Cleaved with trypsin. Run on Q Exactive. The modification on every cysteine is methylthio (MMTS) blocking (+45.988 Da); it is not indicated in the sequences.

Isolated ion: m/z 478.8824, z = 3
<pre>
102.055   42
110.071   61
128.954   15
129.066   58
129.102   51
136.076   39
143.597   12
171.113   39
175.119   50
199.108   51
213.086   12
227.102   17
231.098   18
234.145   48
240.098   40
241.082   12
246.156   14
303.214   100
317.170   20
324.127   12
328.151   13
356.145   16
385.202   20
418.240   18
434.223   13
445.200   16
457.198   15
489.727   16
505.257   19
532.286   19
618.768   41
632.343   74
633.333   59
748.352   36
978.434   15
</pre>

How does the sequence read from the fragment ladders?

The neutral mass of the precursor (m/z 478.8824, 3+) is 1433.625 Da.

Starting from water plus a proton (19.018), the y series reads from the C-terminus:
y1 175.119: +156.101 = R
y2 303.214: +128.095 = K
y3 418.240: +115.026 = D
y4 532.286: +114.046 = N
y5 633.333: +101.047 = T
y6 748.352: +115.019 = D
y8 978.434: +230.082 = maybe E + T; order not shown
From the last y ion up to MH+: 456.20 = a stretch of undetermined residues

b series, read from the N-terminus, starting from a proton (1.007):
b2 199.108: +198.101 = maybe P + T; order not shown
b3 328.151: +129.043 = E
b4 457.198: +129.047 = E

Partial sequence: {198.101}EE{230.082}DTNDKR.

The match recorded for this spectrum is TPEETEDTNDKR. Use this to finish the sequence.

TP weighs 198.100, for the gap of 198.101.
TE weighs 230.090, for the gap of 230.082.
Total: 1433.627 Da calculated, 1433.625 Da from the precursor.

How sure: 0.99
Fragment annotation:
102.055,imm E
143.597,y2-NH3²⁺
171.113,a2
175.119,y1
199.108,b2
213.086,int ET-H2O
227.102,int PE
231.098,int ET
303.214,y2
317.170,y5²⁺
328.151,b3
356.145,int PEE
418.240,y3
445.200,y11³⁺
457.198,b4
489.727,y8²⁺
532.286,y4
618.768,y10²⁺
633.333,y5
748.352,y6
978.434,y8